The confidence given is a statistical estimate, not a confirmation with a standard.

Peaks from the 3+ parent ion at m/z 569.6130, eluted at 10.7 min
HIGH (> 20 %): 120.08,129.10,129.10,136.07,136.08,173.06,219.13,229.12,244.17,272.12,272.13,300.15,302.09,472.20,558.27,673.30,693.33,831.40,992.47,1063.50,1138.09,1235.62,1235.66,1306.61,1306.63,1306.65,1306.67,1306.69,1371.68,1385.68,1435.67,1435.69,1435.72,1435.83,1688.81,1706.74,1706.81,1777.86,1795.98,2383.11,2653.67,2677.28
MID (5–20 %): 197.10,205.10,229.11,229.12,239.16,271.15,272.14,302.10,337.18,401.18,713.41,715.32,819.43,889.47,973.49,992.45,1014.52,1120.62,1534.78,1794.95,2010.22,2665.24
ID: GDVEAFAKAM[Oxidation]QNNAKP (prob. 90%)
PTMs: oxidation on M10
Monoisotopic mass: 1705.8094 Da
Precursor mass error: +4.6 ppm
Explained intensity: 20%
Protein match: Proteasomal ubiquitin receptor ADRM1 (ADRM1, Q16186)
Position in protein: 372-387
Precursor neutral mass: 1705.817 Da
Order not shown by the fragments: G1-D2, F6-A14, K15-P16
What each peak is: y2 (244.17) | y11 (1235.62) | y12 (1306.65) | y13 (1435.69) | y14 (1534.78) | b2 (173.06) | b3 (272.13) | b5 (472.20) | y7-NH3(2+) (401.18) | imm(F) (120.08)

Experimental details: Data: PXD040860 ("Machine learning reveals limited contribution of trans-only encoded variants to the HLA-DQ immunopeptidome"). The sample originates from Homo sapiens. Data were acquired on peptides that had not been treated with a protease. MS instrument: TripleTOF 5600.